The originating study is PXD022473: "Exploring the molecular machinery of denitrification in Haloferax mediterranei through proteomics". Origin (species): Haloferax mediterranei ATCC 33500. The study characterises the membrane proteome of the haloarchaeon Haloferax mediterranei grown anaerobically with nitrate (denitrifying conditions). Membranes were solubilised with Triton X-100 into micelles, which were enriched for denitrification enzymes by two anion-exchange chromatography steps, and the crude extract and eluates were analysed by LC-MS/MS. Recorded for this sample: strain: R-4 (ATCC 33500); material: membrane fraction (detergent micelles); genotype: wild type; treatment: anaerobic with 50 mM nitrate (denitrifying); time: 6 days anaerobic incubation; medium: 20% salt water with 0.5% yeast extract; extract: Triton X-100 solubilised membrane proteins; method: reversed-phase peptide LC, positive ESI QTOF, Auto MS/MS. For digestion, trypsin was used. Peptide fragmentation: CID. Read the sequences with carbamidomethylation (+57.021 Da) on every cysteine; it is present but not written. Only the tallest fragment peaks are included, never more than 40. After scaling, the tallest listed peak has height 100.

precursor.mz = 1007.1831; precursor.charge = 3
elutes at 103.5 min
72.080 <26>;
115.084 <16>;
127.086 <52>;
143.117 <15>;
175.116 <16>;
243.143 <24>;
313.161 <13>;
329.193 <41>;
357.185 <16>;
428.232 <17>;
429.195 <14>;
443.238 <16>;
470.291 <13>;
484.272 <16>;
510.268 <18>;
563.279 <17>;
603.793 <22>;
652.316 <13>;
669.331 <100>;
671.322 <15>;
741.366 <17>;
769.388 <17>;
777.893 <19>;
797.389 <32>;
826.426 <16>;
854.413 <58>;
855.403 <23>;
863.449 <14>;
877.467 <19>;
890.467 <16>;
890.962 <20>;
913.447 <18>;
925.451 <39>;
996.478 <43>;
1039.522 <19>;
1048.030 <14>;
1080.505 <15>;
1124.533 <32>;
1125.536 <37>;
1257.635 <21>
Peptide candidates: no confident match